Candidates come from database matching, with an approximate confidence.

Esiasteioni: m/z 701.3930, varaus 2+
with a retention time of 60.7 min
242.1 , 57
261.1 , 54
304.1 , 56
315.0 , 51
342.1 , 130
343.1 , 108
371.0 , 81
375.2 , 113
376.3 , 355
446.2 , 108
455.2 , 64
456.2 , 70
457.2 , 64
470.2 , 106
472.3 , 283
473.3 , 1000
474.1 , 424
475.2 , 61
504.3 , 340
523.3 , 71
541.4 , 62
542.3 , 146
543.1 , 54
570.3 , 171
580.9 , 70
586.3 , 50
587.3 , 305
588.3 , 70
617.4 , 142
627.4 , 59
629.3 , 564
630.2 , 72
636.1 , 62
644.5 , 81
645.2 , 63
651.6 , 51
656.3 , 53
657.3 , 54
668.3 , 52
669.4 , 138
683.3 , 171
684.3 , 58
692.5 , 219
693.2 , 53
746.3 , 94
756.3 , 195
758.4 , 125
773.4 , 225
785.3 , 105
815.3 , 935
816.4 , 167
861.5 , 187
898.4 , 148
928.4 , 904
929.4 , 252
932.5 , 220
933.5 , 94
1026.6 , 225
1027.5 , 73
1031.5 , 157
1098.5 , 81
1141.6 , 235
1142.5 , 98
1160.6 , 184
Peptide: IQEVADELQK(tmt) (very strong, 99%)
Calculated mass: 1400.7714 Da | Backbone bonds with an ion: 8 of 9 | Organism: Homo sapiens | Neutral mass: 1400.771 Da | Order not fixed by the main ion series: I1-Q2
Annotated peaks:
* 376.3 = y1 +K(tmt)
* 504.3 = y2 +Q
* 617.4 = y3 +L
* 746.3 = y4 +E
* 861.5 = y5 +D
* 932.5 = y6 +A
* 1031.5 = y7 +V
* 1160.6 = y8 +E
* 580.9 = y8(2+)
* 242.1 = b2 +IQ
* 371.0 = b3 +E
* 470.2 = b4 +V
* 541.4 = b5 +A
* 656.3 = b6 +D
* 785.3 = b7 +E
* 898.4 = b8 +L
* 1026.6 = b9 +Q
* 523.3 = b5-H2O
* 692.5 = p-H2O(2+)
* 933.5 = y6 iso1
* 1027.5 = b9 iso1

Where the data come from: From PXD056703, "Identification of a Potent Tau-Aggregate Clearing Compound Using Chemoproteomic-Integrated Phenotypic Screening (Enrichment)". The sample originates from Homo sapiens. Recorded for this sample: strain: SH-SY5Y; material: cell lysate; extract: streptavidin enrichment of probe-labelled proteins. The peptides result from digestion with trypsin. Note that the data were acquired on Orbitrap Fusion Lumos with CID fragmentation. Fragment tolerance: 0.5 m/z.